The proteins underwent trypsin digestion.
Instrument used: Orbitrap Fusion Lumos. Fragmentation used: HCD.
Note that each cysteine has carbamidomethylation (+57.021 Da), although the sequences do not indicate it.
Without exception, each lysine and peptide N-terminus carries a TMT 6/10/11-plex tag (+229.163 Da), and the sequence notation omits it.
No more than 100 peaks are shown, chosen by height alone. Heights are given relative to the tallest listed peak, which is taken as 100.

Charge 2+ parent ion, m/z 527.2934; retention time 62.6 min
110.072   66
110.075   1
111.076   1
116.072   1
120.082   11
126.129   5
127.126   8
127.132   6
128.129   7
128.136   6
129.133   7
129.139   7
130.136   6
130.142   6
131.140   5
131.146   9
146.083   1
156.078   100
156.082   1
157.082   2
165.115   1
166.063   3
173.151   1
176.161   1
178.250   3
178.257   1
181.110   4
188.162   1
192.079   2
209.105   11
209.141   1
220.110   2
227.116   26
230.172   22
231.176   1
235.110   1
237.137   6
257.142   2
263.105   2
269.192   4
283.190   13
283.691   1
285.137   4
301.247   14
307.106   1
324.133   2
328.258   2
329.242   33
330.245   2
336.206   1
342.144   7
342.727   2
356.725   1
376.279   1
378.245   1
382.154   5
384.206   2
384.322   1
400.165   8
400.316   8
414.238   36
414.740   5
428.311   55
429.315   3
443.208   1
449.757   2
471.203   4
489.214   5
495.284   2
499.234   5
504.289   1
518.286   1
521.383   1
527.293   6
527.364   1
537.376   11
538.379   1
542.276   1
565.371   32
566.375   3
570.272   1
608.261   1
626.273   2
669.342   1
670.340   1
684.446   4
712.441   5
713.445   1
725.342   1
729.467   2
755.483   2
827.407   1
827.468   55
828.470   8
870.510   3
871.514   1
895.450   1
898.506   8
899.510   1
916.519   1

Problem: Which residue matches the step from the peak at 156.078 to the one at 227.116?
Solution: Difference 71.038, in line with alanine (A) (residue mass 71.037).

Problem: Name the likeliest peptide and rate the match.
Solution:
#1 VVHFDAH - near certain

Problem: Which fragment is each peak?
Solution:
110.072 Imm-H
111.076 Imm-H+i
120.082 Imm-F
126.129 tag reporter
127.126 tag reporter
127.132 tag reporter
128.129 tag reporter
128.136 tag reporter
129.133 tag reporter
129.139 tag reporter
130.136 tag reporter
130.142 tag reporter
131.140 tag reporter
131.146 tag reporter
156.078 y1
157.082 y1+i
209.105 y2-H2O
209.141 VH-CO internal
227.116 y2
230.172 intact tag
231.176 intact tag+i
235.110 FD-CO internal
237.137 VH internal
257.142 HF-CO internal
263.105 FD internal
285.137 HF internal
301.247 a1
324.133 y3-H2O
329.242 b1
330.245 b1+i
342.144 y3
356.725 b4(2+)
384.206 VHF internal
400.165 HFD internal
400.316 a2
414.238 b5(2+)
414.740 b5(2+)+i
428.311 b2
429.315 b2+i
449.757 b6(2+)
471.203 y4-H2O
489.214 y4
499.234 VHFD internal
518.286 prec-H2O(2+)
527.293 prec(2+)
537.376 a3
538.379 a3+i
565.371 b3
566.375 b3+i
608.261 y5-H2O
626.273 y5
684.446 a4
712.441 b4
713.445 b4+i
725.342 y6
827.468 b5
828.470 b5+i
870.510 a6
871.514 a6+i
898.506 b6
899.510 b6+i